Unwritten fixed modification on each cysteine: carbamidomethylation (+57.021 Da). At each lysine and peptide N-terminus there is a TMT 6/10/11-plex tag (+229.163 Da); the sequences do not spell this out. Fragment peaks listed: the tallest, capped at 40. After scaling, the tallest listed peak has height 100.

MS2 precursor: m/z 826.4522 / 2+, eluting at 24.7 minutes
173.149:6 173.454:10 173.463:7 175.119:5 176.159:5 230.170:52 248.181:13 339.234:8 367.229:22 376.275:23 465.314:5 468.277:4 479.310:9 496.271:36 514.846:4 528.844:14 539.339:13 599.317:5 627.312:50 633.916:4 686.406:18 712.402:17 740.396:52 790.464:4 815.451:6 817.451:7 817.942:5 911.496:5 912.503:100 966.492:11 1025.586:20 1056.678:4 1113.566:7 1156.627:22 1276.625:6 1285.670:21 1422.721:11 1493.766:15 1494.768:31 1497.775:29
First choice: HEMLPEFYK (prob. 0.99)
Formula: C72[13C]8H120N14[15N]2O19S | Monoisotopic mass: 1650.8845 Da | Precursor mass error: +3.2 ppm | Cleavages seen: 8 of 8 | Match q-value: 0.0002 | Species: Homo sapiens | Precursor neutral mass: 1650.890 Da | Stretches of unproven order: none
Interpreted peaks:
ion	m/z
whole tag	230.17
a1	339.23
b1	367.23
y1	376.28
a2	468.28
b2	496.27
y2	539.34
a3	599.32
b3	627.31
y3	686.41
a4	712.40
b4	740.40
y4	815.45
p-H2O++	817.45
p-NH3++	817.94
y5	912.50
b6	966.49
y6	1025.59
b7	1113.57
y7	1156.63
b8	1276.63
y8	1285.67

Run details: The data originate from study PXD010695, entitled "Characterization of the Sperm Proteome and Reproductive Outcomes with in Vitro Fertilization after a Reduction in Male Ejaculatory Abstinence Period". Sample from Homo sapiens. Conditions of this sample: material: sperm from semen; clinical group: normal. For digestion, trypsin was used. Fragmentation was carried out by HCD, with Orbitrap Fusion as the instrument.